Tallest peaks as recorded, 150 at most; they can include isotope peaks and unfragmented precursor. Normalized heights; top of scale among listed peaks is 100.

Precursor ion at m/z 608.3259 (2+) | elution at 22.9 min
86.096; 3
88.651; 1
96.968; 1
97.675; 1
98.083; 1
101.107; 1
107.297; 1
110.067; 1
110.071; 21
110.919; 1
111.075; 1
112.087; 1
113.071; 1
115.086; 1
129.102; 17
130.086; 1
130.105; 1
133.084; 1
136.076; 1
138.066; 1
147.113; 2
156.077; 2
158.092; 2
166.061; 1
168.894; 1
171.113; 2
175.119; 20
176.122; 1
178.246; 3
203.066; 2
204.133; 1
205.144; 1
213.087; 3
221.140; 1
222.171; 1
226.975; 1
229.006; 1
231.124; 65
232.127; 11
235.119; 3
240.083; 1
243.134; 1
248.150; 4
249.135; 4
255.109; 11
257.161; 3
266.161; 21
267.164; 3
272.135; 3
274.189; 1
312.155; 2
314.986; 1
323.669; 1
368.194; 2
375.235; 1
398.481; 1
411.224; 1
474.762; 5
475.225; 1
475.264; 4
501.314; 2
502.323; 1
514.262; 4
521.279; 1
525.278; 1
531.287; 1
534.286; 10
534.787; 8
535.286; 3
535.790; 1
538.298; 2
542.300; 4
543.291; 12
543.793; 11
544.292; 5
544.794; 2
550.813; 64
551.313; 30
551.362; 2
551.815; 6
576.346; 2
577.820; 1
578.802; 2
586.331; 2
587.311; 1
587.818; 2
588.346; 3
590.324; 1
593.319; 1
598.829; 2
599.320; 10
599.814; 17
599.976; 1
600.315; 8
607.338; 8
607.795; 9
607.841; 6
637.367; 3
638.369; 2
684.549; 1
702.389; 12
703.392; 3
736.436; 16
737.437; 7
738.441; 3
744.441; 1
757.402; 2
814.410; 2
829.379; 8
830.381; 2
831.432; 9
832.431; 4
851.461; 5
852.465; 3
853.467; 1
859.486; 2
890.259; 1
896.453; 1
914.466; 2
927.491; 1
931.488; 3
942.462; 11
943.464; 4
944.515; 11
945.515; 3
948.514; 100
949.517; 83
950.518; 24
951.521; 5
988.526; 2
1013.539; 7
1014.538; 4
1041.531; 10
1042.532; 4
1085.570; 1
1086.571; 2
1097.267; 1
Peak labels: 175.119 -> y1 +R | 274.189 -> y2 +V | 501.314 -> y5 +GGL | 588.346 -> y6 +S | 702.389 -> y7 +N | 831.432 -> y8 +E | 944.515 -> y9 +I | 550.813 -> y10++ +R | 272.135 -> b2 +DR | 514.262 -> b4 +IE | 829.379 -> b8 | 942.462 -> b9 +L | 1041.531 -> b10 +V | 158.092 -> y1-NH3 | 257.161 -> y2-NH3 | 814.410 -> y8-NH3 | 927.491 -> y9-NH3 | 542.300 -> y10-NH3++ | 255.109 -> b2-NH3 | 368.194 -> b3-NH3 | 914.466 -> a9 | 1013.539 -> a10 | 599.320 -> parent-H2O++ | 599.814 -> parent-NH3++ | 86.096 -> imm. L/I | 112.087 -> imm. R-NH3 | 176.122 -> y1 13C | 551.313 -> y10++ 13C | 551.815 -> y10++ 13C2 | 600.315 -> parent-NH3++ 13C | 703.392 -> y7 13C | 830.381 -> b8 13C | 832.431 -> y8 13C | 943.464 -> b9 13C | 945.515 -> y9 13C | 1014.538 -> a10 13C | 1042.532 -> b10 13C
Peptide: DRIENSGGLVR 0.99
Modifications: none | Formula: C49H86N18O18 | Intensity explained: 34% | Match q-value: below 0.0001 | Precursor neutral mass: 1214.637 Da | Order not shown by the fragments: none
Probably mixed in: KHPDVVYSLR, 2+, precursor 607.34. Ions: 266.161 -> b2 | 375.235 -> y3 | 538.298 -> y4 | 637.367 -> y5 | 736.436 -> y6 | 851.461 -> y7 | 948.514 -> y8 | 1085.570 -> y9

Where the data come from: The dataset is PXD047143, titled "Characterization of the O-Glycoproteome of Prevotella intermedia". Derived from Prevotella intermedia ATCC 25611 = DSM 20706. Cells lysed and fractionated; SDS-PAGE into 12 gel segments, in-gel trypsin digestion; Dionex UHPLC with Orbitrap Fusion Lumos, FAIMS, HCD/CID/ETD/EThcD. Sample details: strain: ATCC 25611. Enzyme: trypsin. The instrument was Orbitrap Fusion Lumos.